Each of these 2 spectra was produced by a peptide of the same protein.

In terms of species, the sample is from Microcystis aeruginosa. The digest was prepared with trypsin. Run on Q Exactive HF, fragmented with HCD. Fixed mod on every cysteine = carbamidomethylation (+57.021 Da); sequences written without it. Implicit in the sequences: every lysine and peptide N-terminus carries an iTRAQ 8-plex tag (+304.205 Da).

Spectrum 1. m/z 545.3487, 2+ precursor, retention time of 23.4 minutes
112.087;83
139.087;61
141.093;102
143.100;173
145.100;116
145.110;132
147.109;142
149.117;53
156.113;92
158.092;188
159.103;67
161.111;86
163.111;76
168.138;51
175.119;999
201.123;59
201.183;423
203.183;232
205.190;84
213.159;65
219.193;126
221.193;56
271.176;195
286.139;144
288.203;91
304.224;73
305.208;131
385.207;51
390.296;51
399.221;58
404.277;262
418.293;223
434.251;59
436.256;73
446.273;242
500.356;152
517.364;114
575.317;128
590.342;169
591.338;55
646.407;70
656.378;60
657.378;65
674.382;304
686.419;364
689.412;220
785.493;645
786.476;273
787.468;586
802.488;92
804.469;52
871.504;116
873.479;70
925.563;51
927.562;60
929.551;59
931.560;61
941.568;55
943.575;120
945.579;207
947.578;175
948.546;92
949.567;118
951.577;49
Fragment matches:
112.087,Imm-R-17
158.092,y1-17
175.119,y1
271.176,y2-17
286.139,internal GEV
288.203,y2
399.221,internal GEVI
404.277,b1
500.356,y4
590.342,b3
686.419,y6
689.412,b4
802.488,b5
Leading candidate: VGEVIIR (very strong, 98%)
Apparently also in the isolation window: IVEASLR (2+), giving y4 446.273, b2 517.364, y5 575.317, b3 646.407, y6 674.382

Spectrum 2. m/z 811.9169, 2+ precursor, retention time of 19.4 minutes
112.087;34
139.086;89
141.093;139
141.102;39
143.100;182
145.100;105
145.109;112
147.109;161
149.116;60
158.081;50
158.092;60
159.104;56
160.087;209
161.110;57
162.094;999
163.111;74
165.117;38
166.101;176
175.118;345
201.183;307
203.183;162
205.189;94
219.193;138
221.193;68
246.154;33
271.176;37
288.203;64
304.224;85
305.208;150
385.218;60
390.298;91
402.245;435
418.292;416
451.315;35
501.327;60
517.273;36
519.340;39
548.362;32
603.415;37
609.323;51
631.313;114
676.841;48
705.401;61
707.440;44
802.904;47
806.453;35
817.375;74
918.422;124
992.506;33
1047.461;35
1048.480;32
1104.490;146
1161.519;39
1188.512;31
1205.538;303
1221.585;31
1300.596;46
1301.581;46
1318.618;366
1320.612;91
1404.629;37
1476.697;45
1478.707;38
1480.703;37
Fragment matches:
112.087,Imm-R-17
158.092,y1-17
175.118,y1
271.176,y2-17
288.203,y2
385.218,y3-17
390.298,a1
402.245,y3
418.292,b1
501.327,b2-18
517.273,y4
519.340,b2
548.362,a3
631.313,y5
705.401,b4
802.904,p-18^2
806.453,b5
817.375,y7
918.422,y8
992.506,b7
1047.461,y9
1104.490,y10
1188.512,y11-17
1205.538,y11
1221.585,b9
1318.618,b10-17
Leading candidate: LTGETGENDNLR (very strong, 99%)

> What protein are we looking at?
Urease subunit alpha (ureC, B0JKA1).

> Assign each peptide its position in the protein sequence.
VGEVIIR (369-375), LTGETGENDNLR (390-401).

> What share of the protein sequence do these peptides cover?
3%, that is 19 of 569 residues.